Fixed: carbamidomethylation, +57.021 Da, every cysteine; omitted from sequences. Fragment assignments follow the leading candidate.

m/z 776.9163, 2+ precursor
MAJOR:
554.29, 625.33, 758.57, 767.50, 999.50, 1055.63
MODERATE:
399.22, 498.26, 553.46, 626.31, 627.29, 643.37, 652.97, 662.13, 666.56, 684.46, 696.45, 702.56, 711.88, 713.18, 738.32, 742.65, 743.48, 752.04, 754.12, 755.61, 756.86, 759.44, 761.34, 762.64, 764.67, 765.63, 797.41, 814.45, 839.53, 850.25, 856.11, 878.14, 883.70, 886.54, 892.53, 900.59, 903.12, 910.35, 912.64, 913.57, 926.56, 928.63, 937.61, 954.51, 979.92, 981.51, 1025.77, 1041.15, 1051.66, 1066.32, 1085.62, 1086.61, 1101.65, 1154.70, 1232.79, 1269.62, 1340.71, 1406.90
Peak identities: y4 554.29, y5 +A 625.33, y6 +L 738.32, y7 +T 839.53, y8 +S 926.56, y9 +E 1055.63, y10 +V 1154.70, y11 +D 1269.62, y12 +A 1340.71, b4 399.22, b5 +V 498.26, b6 +E 627.29, b9 +STL 928.63, b10 +A 999.50, b13 +PYF 1406.90, b7-H2O 696.45, b8-H2O 797.41, b9-H2O 910.35, b10-H2O 981.51, a9 900.59, precursor-H2O++ 767.50, y5 iso1 626.31
Candidate: IVADVESTLAPYFK - very strong
Precursor mass error: -0.3 ppm | Explained intensity: 58% | Bonds covered: 10 of 13 | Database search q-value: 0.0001 | Source protein: Uncharacterized protein (NWMN_1215, A0A0H3K8C2) | Protein positions: 7-20 | Protein's organism: Staphylococcus aureus | Order taken from the database: I1-V2, P11-F13

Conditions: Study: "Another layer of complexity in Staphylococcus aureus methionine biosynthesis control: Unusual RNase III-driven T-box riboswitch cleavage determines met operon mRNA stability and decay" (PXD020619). organism=Staphylococcus aureus subsp. aureus str. Newman. The sample was digested using trypsin. Precursors were fragmented using CID. MS2 resolution: low (0.5 m/z tolerance).